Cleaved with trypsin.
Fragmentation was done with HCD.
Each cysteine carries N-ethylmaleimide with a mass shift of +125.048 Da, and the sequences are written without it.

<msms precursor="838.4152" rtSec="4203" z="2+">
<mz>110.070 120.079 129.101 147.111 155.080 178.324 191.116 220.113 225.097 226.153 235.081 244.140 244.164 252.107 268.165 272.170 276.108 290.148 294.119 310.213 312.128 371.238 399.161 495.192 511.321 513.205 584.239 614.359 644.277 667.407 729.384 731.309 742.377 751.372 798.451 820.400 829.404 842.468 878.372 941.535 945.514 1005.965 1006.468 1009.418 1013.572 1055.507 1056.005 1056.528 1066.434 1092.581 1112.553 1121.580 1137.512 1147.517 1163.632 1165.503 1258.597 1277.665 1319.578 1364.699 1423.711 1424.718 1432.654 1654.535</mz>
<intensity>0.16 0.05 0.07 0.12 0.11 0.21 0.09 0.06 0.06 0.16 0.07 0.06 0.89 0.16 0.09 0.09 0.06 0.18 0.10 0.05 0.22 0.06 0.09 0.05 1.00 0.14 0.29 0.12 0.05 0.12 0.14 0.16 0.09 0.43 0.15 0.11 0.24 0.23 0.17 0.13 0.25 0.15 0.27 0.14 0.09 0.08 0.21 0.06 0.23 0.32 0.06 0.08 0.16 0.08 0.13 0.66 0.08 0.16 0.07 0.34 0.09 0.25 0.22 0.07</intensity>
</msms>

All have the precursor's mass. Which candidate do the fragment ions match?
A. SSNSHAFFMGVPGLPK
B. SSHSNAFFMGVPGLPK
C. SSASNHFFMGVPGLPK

Pick B, SSHSNAFFMGVPGLPK. Match counts for b and y ions: 18 for A, 22 for B and 16 for C.

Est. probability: 99%
Interpreted peaks: 511.32 [y5], 244.16 [y2], 1165.50 [b11], 751.37 [y14^2+], 1364.70 [y13], 1092.58 [y10], 584.24 [b6], 945.51 [y9], 829.40 [precursor-H2O^2+], 1066.43 [b10], 312.13 [b3], 1432.65 [b14], 878.37 [b8], 110.07 [imm. H], 731.31 [b7], 1137.51 [a11], 226.15 [y2-H2O], 1277.67 [y12], 798.45 [y8], 1009.42 [b9], 513.21 [b5], 1163.63 [y11], 147.11 [y1], 667.41 [y7], 155.08 [int. PG], 294.12 [b3-H2O], 399.16 [b4], 268.17 [int. PGL], 742.38 [y14-H2O^2+], 129.10 [y1-H2O], 1319.58 [b13], 225.10 [int. SH], 120.08 [imm. F], 495.19 [b5-H2O]